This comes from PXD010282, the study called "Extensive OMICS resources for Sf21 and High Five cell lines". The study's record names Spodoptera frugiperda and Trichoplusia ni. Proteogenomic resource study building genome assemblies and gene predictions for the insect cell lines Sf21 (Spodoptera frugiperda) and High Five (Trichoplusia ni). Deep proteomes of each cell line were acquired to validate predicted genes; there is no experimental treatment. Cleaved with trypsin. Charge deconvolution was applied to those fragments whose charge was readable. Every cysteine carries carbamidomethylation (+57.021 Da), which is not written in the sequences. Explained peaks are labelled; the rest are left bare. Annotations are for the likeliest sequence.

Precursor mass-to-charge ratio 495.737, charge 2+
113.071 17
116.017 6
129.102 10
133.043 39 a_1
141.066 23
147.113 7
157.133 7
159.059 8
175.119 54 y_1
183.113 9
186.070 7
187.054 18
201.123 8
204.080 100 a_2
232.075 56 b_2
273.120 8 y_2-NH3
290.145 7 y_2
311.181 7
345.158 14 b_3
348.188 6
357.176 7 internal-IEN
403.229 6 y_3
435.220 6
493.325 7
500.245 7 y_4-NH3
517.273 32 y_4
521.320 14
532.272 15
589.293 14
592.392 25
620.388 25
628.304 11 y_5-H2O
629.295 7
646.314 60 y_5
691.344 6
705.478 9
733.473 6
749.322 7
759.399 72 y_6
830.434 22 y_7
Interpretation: CAIENLDR
Match confidence: very high
Mods: only the fixed ones | Elemental formula: C39H67N13O15S | Theoretical neutral mass: 989.4600 Da | Protein match: MICOS complex subunit MIC60 (LOC118270324, A0A9R0D698) | Organism: Spodoptera frugiperda | Measured neutral mass: 989.459 Da | Order not shown by the fragments: none